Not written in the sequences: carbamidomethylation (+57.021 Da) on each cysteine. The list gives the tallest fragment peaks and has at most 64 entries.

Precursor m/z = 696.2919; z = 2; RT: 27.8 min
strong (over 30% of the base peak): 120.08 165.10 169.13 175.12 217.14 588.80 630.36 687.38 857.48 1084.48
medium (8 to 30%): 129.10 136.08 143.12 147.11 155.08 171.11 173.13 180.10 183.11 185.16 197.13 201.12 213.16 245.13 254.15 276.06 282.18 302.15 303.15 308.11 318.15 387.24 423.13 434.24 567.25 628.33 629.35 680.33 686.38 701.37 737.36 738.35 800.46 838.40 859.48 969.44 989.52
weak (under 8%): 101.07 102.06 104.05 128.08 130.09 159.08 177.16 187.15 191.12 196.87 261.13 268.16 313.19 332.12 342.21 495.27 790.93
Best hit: FCDMTGIYNDR
Confidence in the match: 99%
Mods: only the fixed ones | Elemental formula: C58H86N16O20S2 | Calculated monoisotopic mass: 1390.5646 Da | Precursor mass error: +3.4 ppm | Matched intensity: 26% | Bond coverage: 7 of 10 | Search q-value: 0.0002 | Organism: Anaerostipes caccae | Precursor neutral mass: 1390.569 Da | Order taken from the database: F1-C2, Y8-D10
Peak annotations:
ion	m/z
immonium M	104.05
immonium F	120.08
immonium Y	136.08
y1	175.12
b2	308.11
b3	423.13
y4	567.25
y5	680.33
y6	737.36
y7	838.40
y8	969.44
y9	1084.48

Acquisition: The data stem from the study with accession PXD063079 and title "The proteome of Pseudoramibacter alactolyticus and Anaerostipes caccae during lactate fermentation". Species listed for the study: Anaerostipes caccae and Pseudoramibacter alactolyticus. Mid-exponential cell pellets lysed by bead beating in deoxycholate/B-PER, TCA precipitation, reduction/alkylation, trypsin digestion, C18 tip cleanup; label-free nanoLC-MS/MS on Q Exactive, C18, positive mode, Top10 DDA. Sample details: material: cells; time: mid-exponential phase. Enzymatic digestion was performed using trypsin. The measurements used Q Exactive as the mass spectrometer and HCD for fragmentation.